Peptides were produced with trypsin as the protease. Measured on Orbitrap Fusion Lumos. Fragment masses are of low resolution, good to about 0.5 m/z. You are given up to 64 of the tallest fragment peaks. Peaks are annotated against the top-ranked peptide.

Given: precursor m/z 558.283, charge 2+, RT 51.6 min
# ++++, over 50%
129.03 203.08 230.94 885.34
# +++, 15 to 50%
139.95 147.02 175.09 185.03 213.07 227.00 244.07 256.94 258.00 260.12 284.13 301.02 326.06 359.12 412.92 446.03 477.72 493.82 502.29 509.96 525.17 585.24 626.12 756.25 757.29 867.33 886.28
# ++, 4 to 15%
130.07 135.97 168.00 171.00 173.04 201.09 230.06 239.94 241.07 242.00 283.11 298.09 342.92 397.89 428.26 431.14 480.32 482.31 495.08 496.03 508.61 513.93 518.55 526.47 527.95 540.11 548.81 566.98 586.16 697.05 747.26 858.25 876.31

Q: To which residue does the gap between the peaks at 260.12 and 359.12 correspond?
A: A residue mass of 99.07, that of valine (V), matches the observed gap of 99.00.

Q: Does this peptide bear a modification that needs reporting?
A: No, none.

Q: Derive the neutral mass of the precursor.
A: (m/z − 1.00728) × 2 = 1114.551 Da.

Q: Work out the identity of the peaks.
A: 147.02 = y1, 260.12 = y2, 359.12 = y3, 585.24 = y5, 756.25 = y7, 885.34 = y8, 230.94 = b2, 129.03 = y1-H2O, 867.33 = y8-H2O, 213.07 = b2-H2O, 203.08 = a2, 586.16 = y5 isotope, 757.29 = y7 isotope, 886.28 = y8 isotope

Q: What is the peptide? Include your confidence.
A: TEEGNPEVLK
Estimated confidence: 0.99

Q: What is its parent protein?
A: Son of sevenless homolog 1 (SOS1, Q07889), residues 940 to 949.

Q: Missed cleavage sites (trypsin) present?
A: No.

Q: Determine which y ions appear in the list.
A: y1, y2, y3, y5, y7 and y8.